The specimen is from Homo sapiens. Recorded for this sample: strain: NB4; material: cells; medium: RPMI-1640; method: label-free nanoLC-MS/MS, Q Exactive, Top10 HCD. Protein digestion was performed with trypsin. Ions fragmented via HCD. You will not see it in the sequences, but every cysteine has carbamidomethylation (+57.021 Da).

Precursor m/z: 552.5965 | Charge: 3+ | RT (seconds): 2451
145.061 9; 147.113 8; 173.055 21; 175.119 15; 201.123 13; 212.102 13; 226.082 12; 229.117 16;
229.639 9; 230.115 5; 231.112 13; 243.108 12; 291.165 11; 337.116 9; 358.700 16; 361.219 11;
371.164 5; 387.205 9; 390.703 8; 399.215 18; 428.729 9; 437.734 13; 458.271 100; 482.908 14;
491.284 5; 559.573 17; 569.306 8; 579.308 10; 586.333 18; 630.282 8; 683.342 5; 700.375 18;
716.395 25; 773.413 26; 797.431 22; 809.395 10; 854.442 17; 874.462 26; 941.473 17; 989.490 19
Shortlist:
- (carb)-ENQQATSGPNQPSVR (0.99)
PTMs: carbamylation on the N-terminus | Molecular formula: C65H106N24O27 | Precursor error: +1.1 ppm | Cleavages seen: 9 of 14 | From protein: Y-box-binding protein 3 (YBX3, P16989) | Organism: Homo sapiens | Precursor neutral mass: 1654.768 Da | Order taken from the database: N2-T6, S13-V14
Annotation:
* 145.06 = a1
* 173.06 = b1
* 175.12 = y1
* 212.10 = internal PN
* 229.64 = y4 2+
* 243.11 = internal NQ
* 361.22 = y3
* 371.16 = internal NQQ
* 390.70 = y7-NH3 2+
* 399.22 = y7 2+
* 458.27 = y4
* 569.31 = y5-NH3
* 586.33 = y5
* 683.34 = y6-NH3
* 700.38 = y6
* 797.43 = y7
* 854.44 = y8
* 941.47 = y9